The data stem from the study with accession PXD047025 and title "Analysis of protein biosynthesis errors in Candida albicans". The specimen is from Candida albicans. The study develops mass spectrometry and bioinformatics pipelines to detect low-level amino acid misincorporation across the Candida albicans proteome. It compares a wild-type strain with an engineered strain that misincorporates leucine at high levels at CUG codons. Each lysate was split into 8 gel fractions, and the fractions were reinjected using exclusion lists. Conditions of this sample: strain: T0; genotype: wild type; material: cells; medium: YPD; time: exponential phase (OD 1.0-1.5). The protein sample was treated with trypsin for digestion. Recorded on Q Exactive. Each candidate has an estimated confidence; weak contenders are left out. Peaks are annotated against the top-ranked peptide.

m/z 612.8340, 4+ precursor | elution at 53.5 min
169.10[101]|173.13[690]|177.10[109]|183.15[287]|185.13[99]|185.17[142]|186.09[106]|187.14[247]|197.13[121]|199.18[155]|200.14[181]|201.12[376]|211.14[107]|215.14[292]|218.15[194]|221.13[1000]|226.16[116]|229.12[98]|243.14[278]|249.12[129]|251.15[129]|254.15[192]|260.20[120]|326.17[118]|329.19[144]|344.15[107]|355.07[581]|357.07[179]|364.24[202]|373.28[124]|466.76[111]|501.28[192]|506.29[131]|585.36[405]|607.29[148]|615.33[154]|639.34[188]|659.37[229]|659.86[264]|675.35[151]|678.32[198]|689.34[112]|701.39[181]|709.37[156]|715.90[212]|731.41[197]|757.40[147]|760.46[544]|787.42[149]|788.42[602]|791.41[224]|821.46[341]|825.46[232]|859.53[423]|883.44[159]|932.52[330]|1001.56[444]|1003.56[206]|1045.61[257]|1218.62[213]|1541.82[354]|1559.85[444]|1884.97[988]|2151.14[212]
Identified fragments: 173.13 [a2]; 187.14 [y3^2+]; 201.12 [b2]; 260.20 [y2]; 373.28 [y3]; 466.76 [y8^2+]; 932.52 [y8]; 1003.56 [y9]; 1884.97 [y17]
Putative peptide: SLLIHPDKSDNPKAPEAFDLLK
Certainty: 90%
Mods: none; Theoretical neutral mass: 2447.3060 Da; Mass error: +0.4 ppm; Explained intensity: 20%; Backbone bonds with an ion: 6 of 21; Neutral mass: 2447.307 Da; Stretches of unproven order: S1-L2, L3-H5, P6-K13, P15-D19, L21-K22